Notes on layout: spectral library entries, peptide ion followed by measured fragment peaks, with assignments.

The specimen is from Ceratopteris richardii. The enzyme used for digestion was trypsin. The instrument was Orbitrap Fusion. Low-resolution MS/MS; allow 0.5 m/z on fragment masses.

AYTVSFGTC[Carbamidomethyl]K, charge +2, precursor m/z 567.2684
207.1|7,235.0|6 (b2+),295.0|21,336.0|7 (b3+),383.4|7,
408.7|5,416.9|6 (b4-H2O+),428.3|5,438.4|8,441.0|6,
442.6|4,444.6|6,446.8|6,450.3|14 (y8++),465.0|9 (y4+),
468.2|15,471.1|5,474.6|11,475.7|6,486.2|10,
489.5|5,503.2|10,507.0|5,510.2|5,513.2|7,
526.5|5,531.0|15,532.0|8,533.3|7,535.3|6,
537.4|5,539.3|16,540.2|12,540.9|5,543.1|5,
546.2|11,547.0|10,548.4|11,549.1|85,550.0|42,
552.1|9,555.1|7,555.9|7,556.6|6,557.9|100 (parent-H2O++),
558.7|72,560.6|7,561.3|7,607.1|5,629.1|5,
639.1|5,648.9|4,656.9|5,689.1|5,699.0|22 (y6+),
700.3|5,708.2|5 (b7-H2O+),728.2|7,798.2|9 (y7+),799.2|8,
899.1|26 (y8+),900.3|11 (y8+ iso1),901.2|5,924.2|5
Certainty: 0.95